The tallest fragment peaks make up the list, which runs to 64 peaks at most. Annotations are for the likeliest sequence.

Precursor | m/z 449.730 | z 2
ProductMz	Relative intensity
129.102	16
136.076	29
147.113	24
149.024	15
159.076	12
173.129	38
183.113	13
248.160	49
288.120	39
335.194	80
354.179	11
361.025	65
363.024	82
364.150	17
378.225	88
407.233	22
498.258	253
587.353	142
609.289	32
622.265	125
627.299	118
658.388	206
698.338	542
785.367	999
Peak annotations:
ion	m/z
y1 +K	147.11
y2 +T	248.16
y3 +S	335.19
y4 +Y	498.26
y5 +E	627.30
y6 +A	698.34
y7 +S	785.37
y1-H2O	129.10
y5-H2O	609.29
b2-H2O	183.11
a2	173.13
internal SA	159.08
internal SAE	288.12
internal AEY	364.15
imm Y	136.08
Top hit: LSAEYSTK, probability 0.99
Chemical formula: C39H63N9O15; Intensity explained: 75%; Bond coverage: 7 of 7; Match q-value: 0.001; Protein: Signal peptidase complex subunit 3 (SPCS3, P61009); Position in protein: 89-96; Measured neutral mass: 897.445 Da; Peptide ends: one end was not made by the enzyme; Order not shown by the fragments: none

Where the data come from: The sample comes from Homo sapiens. Sample details: clinical group: ovarian cancer metastasis; extract: ECM enrichment, urea solubilization, trypsin digest. Enzyme used for proteolysis: trypsin. Which instrument? Q Exactive.